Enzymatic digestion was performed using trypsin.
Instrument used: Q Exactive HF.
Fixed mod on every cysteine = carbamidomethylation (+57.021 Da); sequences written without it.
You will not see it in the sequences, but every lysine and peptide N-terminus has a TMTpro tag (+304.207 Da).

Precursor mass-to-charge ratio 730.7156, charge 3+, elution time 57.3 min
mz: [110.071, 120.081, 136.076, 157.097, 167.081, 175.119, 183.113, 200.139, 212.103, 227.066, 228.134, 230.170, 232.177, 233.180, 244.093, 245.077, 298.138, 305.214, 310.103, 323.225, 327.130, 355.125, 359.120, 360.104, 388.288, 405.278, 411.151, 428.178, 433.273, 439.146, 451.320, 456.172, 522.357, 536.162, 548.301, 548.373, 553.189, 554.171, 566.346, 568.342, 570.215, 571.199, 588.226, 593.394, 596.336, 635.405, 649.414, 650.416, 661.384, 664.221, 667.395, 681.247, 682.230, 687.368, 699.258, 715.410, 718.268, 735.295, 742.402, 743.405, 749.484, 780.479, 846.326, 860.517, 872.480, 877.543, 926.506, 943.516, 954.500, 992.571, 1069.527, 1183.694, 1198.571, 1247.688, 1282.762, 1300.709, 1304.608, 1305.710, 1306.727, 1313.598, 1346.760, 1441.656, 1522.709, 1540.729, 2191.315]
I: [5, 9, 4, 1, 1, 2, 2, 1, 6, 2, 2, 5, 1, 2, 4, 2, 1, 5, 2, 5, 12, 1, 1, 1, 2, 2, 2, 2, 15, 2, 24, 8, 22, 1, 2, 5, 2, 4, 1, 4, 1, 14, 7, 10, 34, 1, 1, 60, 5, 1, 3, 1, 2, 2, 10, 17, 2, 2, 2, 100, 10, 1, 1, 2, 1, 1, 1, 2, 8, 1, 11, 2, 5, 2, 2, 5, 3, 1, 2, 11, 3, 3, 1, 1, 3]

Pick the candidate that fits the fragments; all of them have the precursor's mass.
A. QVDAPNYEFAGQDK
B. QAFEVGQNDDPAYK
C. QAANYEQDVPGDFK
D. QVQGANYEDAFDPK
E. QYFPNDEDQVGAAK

QYFPNDEDQVGAAK, candidate E. Matching the b and y ions to the spectrum gives 3 for A, 2 for B, 2 for C, 3 for D and 16 for E.

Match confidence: 99%
Fragment ions:
| m/z | ion |
|---|---|
| 120.081 | imm F |
| 136.076 | imm Y |
| 157.097 | internal VG |
| 200.139 | internal QV-CO |
| 212.103 | internal PN |
| 227.066 | internal DE-H2O |
| 228.134 | internal QV |
| 244.093 | internal DQ |
| 245.077 | internal DE |
| 305.214 | tag ion |
| 327.130 | internal PND |
| 359.120 | internal NDE |
| 360.104 | internal DED |
| 405.278 | a1 |
| 433.273 | b1 |
| 451.320 | y1 |
| 456.172 | internal PNDE |
| 522.357 | y2 |
| 568.342 | a2 |
| 571.199 | internal PNDED |
| 593.394 | y3 |
| 596.336 | b2 |
| 650.416 | y4 |
| 699.258 | internal PNDEDQ |
| 715.410 | a3 |
| 743.405 | b3 |
| 749.484 | y5 |
| 860.517 | y6-NH3 |
| 877.543 | y6 |
| 926.506 | a5 |
| 954.500 | b5 |
| 992.571 | y7 |
| 1069.527 | b6 |
| 1198.571 | b7 |
| 1313.598 | b8 |
| 1441.656 | b9 |
| 1522.709 | b10-H2O |
| 1540.729 | b10 |